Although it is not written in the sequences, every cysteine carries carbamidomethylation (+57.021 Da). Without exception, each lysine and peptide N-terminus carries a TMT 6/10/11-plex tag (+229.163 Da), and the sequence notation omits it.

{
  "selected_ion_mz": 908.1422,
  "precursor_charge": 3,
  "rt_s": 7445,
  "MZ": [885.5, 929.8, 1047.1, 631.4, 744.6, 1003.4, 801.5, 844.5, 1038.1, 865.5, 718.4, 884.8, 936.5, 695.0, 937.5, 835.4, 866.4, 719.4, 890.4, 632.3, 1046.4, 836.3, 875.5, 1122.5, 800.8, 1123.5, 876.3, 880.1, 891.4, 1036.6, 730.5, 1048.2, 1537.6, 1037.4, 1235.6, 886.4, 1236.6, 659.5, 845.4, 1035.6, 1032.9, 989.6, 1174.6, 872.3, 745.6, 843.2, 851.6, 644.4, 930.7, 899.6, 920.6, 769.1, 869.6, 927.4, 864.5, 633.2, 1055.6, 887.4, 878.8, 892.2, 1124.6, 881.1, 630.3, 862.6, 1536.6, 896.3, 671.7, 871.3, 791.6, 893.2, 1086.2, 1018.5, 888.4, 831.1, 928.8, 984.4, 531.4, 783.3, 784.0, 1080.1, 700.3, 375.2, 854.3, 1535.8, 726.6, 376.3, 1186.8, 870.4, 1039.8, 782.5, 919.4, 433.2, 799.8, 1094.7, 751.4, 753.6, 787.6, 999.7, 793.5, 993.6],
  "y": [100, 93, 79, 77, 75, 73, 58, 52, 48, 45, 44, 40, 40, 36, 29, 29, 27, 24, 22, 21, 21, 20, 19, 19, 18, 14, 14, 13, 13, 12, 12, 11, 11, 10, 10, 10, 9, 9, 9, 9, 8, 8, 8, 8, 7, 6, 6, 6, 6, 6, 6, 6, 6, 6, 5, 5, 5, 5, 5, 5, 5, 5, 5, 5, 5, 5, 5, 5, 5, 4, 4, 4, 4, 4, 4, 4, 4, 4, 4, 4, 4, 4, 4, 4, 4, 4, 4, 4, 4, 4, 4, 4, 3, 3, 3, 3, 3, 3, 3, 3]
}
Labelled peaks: 631.4 = y4, 718.4 = y5 +S, 865.5 = y6 +F, 936.5 = y7 +A, 1035.6 = y8 +V, 1122.5 = y9 +S, 1235.6 = y10 +I, 880.1 = y15^2, 695.0 = b11^2, 744.6 = b12^2 +V, 800.8 = b13^2 +I, 844.5 = b14^2 +S, 929.8 = b16^2 +VA, 1003.4 = b17^2 +F, 1046.4 = b18^2 +S, 919.4 = y7-17, 1018.5 = y8-17, 890.4 = b6-17, 835.4 = b14-18^2, 659.5 = b10^2 or y11-17^2, 632.3 = y4 13C, 719.4 = y5 13C, 866.4 = y6 13C, 891.4 = b6-17 13C, 937.5 = y7 13C, 1123.5 = y9 13C, 1236.6 = y10 13C
Assignment: CTSSLEGHSEAVISVAFSPTGK (98%)
Calculated mass: 2721.4049 Da | Precursor error: -0.1 ppm | Bonds covered: 9 of 21 | Species: Homo sapiens | Neutral mass: 2721.405 Da

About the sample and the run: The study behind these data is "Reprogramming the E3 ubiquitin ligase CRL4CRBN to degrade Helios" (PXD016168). The analysed material came from Homo sapiens. Experimental condition: run type: fraction series; strain: Jurkat; material: cells; health: T-cell acute lymphoblastic leukemia cell line; time: 4 hours; tmt channels: vehicle (DMSO) x3, ALV1 1 µM, ALV2 1 µM; fraction: 5. The peptides result from digestion with trypsin. Instrument used: Orbitrap Fusion Lumos. Fragmentation used: CID. Fragment tolerance: 0.5 m/z.